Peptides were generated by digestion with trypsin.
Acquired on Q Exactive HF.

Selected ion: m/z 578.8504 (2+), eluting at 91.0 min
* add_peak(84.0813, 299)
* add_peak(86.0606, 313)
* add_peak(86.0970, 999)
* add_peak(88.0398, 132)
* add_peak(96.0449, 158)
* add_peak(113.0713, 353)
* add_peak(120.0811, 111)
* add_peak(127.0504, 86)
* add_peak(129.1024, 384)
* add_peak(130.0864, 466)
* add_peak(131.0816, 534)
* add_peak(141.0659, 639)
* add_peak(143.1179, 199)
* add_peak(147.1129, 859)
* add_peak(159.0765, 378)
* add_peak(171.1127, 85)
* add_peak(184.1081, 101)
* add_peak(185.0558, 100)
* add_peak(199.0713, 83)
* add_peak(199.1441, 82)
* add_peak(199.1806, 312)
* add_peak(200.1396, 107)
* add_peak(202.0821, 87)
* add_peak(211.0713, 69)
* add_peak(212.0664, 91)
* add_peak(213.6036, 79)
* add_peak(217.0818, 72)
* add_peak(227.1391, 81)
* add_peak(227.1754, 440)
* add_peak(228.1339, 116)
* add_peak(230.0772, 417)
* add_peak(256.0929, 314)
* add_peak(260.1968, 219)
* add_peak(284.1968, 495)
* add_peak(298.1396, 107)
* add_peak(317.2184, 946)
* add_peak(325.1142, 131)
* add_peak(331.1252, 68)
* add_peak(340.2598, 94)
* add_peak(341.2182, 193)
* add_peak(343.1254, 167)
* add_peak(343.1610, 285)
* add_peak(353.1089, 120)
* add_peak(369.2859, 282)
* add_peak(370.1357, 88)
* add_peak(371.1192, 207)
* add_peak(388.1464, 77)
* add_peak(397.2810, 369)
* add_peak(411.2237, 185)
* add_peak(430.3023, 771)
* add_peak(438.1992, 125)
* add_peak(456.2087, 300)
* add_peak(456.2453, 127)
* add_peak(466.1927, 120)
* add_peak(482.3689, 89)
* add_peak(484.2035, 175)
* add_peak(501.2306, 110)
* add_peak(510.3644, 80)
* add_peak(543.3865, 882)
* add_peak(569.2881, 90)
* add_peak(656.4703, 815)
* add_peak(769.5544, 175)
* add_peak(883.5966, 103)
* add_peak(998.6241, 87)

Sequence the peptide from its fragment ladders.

A precursor at m/z 578.8504 with charge 2+ means a neutral mass of 1155.686 Da.

Reading from the C-terminal end, the y series starts at water plus a proton (19.018):
y1 147.1129: +128.0951 = K
y2 260.1968: +113.0839 = L/I
y3 317.2184: +57.0216 = G
y4 430.3023: +113.0839 = L/I
y5 543.3865: +113.0842 = L/I
y6 656.4703: +113.0838 = L/I
y7 769.5544: +113.0841 = L/I
y8 883.5966: +114.0422 = N
y9 998.6241: +115.0275 = D
Whole peptide (MH+) minus the last y ion: 158.07 = a gap consistent with A + S, or G + T

b ions in order from the N-terminus, measured from a proton (1.007):
b2 159.0765: +158.0692 = a gap consistent with A + S, or G + T
b4 388.1464: +229.0699 = a gap consistent with D + N
b5 501.2306: +113.0842 = L/I

These singly charged ions give only part of the sequence: (158.0692 Da)DNLLLLGLK. Read L as L or I.

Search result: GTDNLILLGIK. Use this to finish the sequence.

158.0692 Da is GT, whose residues add up to 158.069.
The peptide's calculated mass is 1155.686 Da.

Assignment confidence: 99%
Fragment annotation: 86.10 L/I immonium, 317.22 y3, 543.39 y5, 147.11 y1, 656.47 y6, 430.30 y4, 141.07 b2-H2O, 131.08 a2, 284.20 LLG internal, 130.09 y1-NH3, 227.18 LI internal, 230.08 DN internal, 129.10 y1-H2O, 159.08 b2, 397.28 ILLG internal, 256.09 b3-H2O, 199.18 LI-CO internal, 84.08 K-NH3 immonium, 343.16 DNL internal, 260.20 y2, 371.12 b4-NH3, 143.12 LG-CO internal, 341.22 NLI internal, 484.20 b5-NH3, 769.55 y7, 88.04 D immonium, 456.25 DNLI internal, 228.13 NL internal, 501.23 b5, 200.14 NL-CO internal, 883.60 y8, 340.26 LIL internal, 370.14 b4-H2O, 998.62 y9, 202.08 DN-CO internal, 171.11 LG internal, 199.07 TD-H2O internal, 388.15 b4, 217.08 TD internal, 331.13 TDN internal